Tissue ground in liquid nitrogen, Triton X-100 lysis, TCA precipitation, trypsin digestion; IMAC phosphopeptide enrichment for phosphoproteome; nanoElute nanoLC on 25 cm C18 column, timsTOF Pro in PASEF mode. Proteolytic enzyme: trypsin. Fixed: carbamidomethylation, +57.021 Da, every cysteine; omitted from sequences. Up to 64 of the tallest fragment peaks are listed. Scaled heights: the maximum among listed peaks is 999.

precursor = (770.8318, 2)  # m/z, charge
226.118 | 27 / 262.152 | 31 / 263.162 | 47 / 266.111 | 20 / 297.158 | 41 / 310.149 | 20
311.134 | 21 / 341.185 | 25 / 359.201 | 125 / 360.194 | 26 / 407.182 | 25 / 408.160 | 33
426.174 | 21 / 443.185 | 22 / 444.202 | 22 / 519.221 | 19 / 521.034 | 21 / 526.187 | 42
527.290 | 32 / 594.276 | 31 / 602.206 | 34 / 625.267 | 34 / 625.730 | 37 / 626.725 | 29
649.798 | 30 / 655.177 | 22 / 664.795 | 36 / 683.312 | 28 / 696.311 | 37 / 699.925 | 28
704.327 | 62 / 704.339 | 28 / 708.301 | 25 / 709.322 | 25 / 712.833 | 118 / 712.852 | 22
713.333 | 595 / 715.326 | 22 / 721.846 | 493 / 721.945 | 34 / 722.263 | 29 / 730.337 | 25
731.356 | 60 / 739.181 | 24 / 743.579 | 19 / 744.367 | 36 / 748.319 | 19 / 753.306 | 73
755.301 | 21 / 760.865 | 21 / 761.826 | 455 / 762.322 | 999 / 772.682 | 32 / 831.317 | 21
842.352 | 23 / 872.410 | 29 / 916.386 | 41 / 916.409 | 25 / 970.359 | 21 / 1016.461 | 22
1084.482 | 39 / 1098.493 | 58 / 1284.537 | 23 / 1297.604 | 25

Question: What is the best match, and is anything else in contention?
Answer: QQADKESEVS(+79.97)PSR
Confidence: almost certain

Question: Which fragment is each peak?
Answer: y2 +SR = 262.152 | y3 +P = 359.201 | y5 +VS(+79.97) = 625.267 | y9 = 1098.493 | y11 +AD = 1284.537 | b4 = 443.185 | b8 = 916.409 | y5-H3PO4 = 527.290 | y8-H3PO4 = 872.410 | b3-H2O = 310.149 | b3-NH3 = 311.134 | b6-NH3 = 683.312 | b10-H3PO4 = 1084.482 | p-H3PO4(2+) = 721.846 | p-H2O(2+) = 761.826 | p-NH3(2+) = 762.322